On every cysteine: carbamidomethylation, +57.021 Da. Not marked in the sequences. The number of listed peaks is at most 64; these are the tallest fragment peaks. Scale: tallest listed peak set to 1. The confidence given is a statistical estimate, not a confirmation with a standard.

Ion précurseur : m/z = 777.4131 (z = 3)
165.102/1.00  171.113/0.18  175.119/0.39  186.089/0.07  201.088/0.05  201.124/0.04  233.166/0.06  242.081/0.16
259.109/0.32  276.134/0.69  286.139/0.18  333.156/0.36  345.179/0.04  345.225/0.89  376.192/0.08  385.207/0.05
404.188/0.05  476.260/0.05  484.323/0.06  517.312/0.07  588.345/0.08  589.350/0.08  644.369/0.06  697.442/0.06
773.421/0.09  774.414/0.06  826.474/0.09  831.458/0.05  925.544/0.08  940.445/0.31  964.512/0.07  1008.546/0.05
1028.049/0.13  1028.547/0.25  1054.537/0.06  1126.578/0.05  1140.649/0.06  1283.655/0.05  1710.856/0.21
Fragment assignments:
175.119: y1
186.089: QG internal
201.088: EA internal
201.124: SL internal
259.109: b2-NH3
276.134: b2
333.156: b3
345.179: GSSL internal
345.225: y3
404.188: b4
644.369: y6
773.421: y7
1028.049: y20^2
1028.547: y20^2 iso1
1054.537: b11-H2O
Matches: {"FQGAGSSLINPTRIDEALDGLR": 0.90}
Elemental formula: C100H164N30O34
Theoretical neutral mass: 2329.2026 Da
Mass error: +6.4 ppm
Order taken from the database: F1-Q2, G5-D15, A17-D19, G20-L21
Probable co-eluting peptide: GLDVICEKPLAETAEIAATVAR (3+, m/z 776.42): b2 171.113, b3 286.139, b4 385.207, y5 517.312, y6 588.345

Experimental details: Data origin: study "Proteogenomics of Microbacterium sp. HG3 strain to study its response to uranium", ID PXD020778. Source species: Microbacterium sp. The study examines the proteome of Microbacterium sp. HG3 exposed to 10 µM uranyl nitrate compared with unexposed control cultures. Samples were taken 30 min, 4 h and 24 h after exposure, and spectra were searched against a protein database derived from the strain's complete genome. Sample details: strain: HG3. Peptides were generated by digestion with trypsin. Run on Q Exactive HF.